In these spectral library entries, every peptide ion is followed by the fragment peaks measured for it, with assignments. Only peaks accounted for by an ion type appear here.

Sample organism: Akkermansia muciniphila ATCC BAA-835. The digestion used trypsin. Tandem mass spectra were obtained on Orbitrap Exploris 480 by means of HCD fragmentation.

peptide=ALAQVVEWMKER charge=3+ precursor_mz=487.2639
101.0710(6%) (imm. Q);
157.1335(100%) (a2);
159.0916(5%) (imm. W);
171.1492(8%) (VV-CO internal);
175.1189(12%) (y1);
185.1284(46%) (b2);
199.1445(6%) (VV internal);
200.1030(58%) (AQ internal);
299.1711(23%) (AQV internal);
304.1626(5%) (y2);
375.1917(7%) (y5²⁺);
430.7076(9%) (y6-H2O²⁺);
432.2577(12%) (y3);
439.7128(12%) (y6²⁺);
489.2475(23%) (y7²⁺);
538.7808(30%) (y8²⁺);
563.2972(19%) (y4);
593.8052(17%) (y9-H2O²⁺);
594.2999(37%) (y9-NH3²⁺);
602.8107(10%) (y9²⁺);
638.3297(36%) (y10²⁺);
749.3763(41%) (y5);
878.4198(58%) (y6);
977.4877(59%) (y7);
1076.5553(39%) (y8)
Match probability: 99%